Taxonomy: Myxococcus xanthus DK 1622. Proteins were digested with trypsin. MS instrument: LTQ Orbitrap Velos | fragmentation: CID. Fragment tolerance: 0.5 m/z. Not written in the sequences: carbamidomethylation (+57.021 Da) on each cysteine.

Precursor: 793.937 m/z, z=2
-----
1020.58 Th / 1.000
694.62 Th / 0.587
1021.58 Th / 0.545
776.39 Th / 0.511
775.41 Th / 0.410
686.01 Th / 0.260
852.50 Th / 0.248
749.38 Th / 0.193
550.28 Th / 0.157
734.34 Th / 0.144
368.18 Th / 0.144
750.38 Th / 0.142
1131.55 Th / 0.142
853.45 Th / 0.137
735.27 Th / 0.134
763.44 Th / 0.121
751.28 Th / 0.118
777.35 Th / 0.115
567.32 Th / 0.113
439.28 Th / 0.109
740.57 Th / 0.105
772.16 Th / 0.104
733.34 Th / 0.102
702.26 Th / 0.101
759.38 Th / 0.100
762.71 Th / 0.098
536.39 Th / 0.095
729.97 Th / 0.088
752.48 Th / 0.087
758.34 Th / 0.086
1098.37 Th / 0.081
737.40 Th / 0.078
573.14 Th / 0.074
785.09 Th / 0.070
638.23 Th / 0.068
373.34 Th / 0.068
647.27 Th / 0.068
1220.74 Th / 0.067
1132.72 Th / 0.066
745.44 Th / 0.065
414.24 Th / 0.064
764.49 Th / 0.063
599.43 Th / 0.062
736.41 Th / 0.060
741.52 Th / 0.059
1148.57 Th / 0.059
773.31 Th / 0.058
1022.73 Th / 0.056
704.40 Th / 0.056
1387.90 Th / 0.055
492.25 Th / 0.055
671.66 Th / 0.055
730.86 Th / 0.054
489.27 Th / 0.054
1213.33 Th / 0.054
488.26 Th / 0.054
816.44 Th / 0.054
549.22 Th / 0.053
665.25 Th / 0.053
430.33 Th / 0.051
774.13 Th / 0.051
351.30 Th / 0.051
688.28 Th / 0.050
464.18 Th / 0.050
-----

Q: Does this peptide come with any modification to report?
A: No modification to report.

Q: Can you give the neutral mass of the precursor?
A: Take the m/z, subtract 1.00728, multiply what remains by 2, and you get 1585.859 Da.

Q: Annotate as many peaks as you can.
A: y5 at 599.43, y8 at 852.50, y10 at 1020.58, y11 at 1148.57, y14²⁺ at 694.62, y15²⁺ at 729.97, b4 at 368.18, b5 at 439.28, b6 at 567.32, y7-H2O at 737.40, y11-NH3 at 1131.55, b4-NH3 at 351.30, b6-H2O at 549.22, b6-NH3 at 550.28, b7-NH3 at 647.27, p-H2O²⁺ at 785.09, y8+i at 853.45, y10+i at 1021.58, y11-NH3+i at 1132.72

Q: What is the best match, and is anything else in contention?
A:
#1 KAPAAQPAPGVRPEPT (99%)

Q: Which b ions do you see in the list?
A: b4, b5 and b6.

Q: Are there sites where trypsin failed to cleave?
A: 1 missed: after K1.

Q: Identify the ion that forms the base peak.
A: That's y10 at m/z 1020.58, in other words the last 10 residues (PAPGVRPEPT), charge 1+.

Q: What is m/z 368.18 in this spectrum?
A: Peak m/z 368.18 -> b4: the first 4 residues (KAPA), charge 1+.